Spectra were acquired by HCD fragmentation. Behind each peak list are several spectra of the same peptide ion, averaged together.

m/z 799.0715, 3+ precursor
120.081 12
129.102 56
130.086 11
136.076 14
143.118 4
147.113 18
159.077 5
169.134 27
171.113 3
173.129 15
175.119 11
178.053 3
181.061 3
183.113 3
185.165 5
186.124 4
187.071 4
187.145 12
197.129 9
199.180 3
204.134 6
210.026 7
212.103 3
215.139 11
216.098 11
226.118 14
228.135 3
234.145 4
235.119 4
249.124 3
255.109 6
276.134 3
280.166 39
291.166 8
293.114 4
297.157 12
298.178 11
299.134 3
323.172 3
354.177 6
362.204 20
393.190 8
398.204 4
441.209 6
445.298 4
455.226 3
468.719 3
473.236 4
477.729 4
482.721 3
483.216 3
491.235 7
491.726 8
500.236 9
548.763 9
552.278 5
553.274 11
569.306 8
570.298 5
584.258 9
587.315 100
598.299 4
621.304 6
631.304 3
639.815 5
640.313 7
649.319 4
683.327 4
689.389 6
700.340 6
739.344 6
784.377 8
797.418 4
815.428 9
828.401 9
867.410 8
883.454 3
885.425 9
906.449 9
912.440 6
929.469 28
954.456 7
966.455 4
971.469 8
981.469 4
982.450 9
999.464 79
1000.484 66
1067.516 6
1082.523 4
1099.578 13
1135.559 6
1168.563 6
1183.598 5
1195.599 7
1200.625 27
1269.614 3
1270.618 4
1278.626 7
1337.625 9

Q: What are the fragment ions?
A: 147.113 [y1] | 234.145 [y2] | 291.166 [y3] | 362.204 [y4] | 587.315 [y6] | 815.428 [y8] | 929.469 [y9] | 1099.578 [y11] | 1200.625 [y12] | 216.098 [b2] | 553.274 [b5] | 700.340 [b6] | 828.401 [b7] | 885.425 [b8] | 999.464 [b9] | 500.236 [b9(2+)] | 548.763 [b10(2+)] | 598.299 [b11(2+)] | 129.102 [y1-18] | 130.086 [y1-17] | 473.236 [y5-17] | 569.306 [y6-18] | 797.418 [y8-18] | 912.440 [y9-17] | 1183.598 [y12-17] | 299.134 [b3-18] | 398.204 [b4-18] | 867.410 [b8-18] | 491.235 [b9-18(2+)] | 491.726 [b9-17(2+)] | 1278.626 [b12-18] | 639.815 [b12-18(2+)] | 640.313 [b12-17(2+)] | 971.469 [a9] | 143.118 [int VA-28] | 169.134 [int PV-28] | 171.113 [int VA] | 197.129 [int PV] | 212.103 [int NP] | 226.118 [int PQ] | 276.134 [int FQ] | 280.166 [int PVT-18] | 297.157 [int PQA] | 298.178 [int PVT] | 354.177 [int PQAG] | 441.209 [int PQAGS] | 120.081 [Imm-F] | 1000.484 [b9 13C]

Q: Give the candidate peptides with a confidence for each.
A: SQTVHFQGNPVTVANS(+27.99)IPQAGSK [high, 99%]

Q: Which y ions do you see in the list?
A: y1, y2, y3, y4, y6, y8, y9, y11 and y12.